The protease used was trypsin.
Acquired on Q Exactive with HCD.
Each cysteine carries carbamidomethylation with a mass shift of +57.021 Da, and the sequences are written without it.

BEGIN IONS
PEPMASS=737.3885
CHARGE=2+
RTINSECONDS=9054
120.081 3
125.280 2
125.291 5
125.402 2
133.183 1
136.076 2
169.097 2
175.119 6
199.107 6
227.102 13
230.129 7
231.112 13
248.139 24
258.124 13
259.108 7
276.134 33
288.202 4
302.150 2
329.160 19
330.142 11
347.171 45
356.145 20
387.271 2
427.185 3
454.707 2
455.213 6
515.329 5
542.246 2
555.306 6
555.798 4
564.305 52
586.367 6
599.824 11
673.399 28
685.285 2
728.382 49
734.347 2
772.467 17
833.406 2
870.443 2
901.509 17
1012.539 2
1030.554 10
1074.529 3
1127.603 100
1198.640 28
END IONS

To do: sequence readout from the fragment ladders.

With m/z 737.3885 and charge 2+, the precursor has a neutral mass of 1472.762 Da.

The y series goes from the C-terminus, and its starting value is water plus a proton (19.018):
y1 175.119: +156.101 = R
y2 288.202: +113.083 = L/I
y3 387.271: +99.069 = V
y4 515.329: +128.058 = Q
y5 586.367: +71.038 = A
y6 673.399: +87.032 = S
y7 772.467: +99.068 = V
y8 901.509: +129.042 = E
y9 1030.554: +129.045 = E
y10 1127.603: +97.049 = P
y11 1198.640: +71.037 = A
Mass difference, last y ion to MH+: 275.13 = tentatively F + Q, or K + M(+15.99), order unknown

b ions read from the N-terminal end; the starting point is a proton (1.007):
b2 276.134: +275.127 = tentatively F + Q, or K + M(+15.99), order unknown
b3 347.171: +71.037 = A

These steps get as far as {275.127}APEEVSAQVLR, leaving the gaps open. Leu and Ile weigh the same, so both are written L.

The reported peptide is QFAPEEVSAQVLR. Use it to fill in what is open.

The gap of 275.127 is QF, calculated 275.127.
Its calculated mass is 1472.762 Da, and the precursor gives 1472.762.

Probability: 99%
Labelled peaks:
  175.119 y1
  288.202 y2
  387.271 y3
  515.329 y4
  586.367 y5
  673.399 y6
  772.467 y7
  901.509 y8
  1030.554 y9
  1127.603 y10
  564.305 y10++
  1198.640 y11
  599.824 y11++
  276.134 b2
  347.171 b3
  1012.539 y9-H2O
  555.306 y10-H2O++
  555.798 y10-NH3++
  258.124 b2-H2O
  259.108 b2-NH3
  329.160 b3-H2O
  330.142 b3-NH3
  685.285 b6-NH3
  248.139 a2
  728.382 parent-H2O++
  169.097 internal-AP
  199.107 internal-PE-CO
  227.102 internal-PE
  356.145 internal-PEE
  427.185 internal-APEE
  455.213 internal-PEEV
  542.246 internal-PEEVS
  120.081 F immonium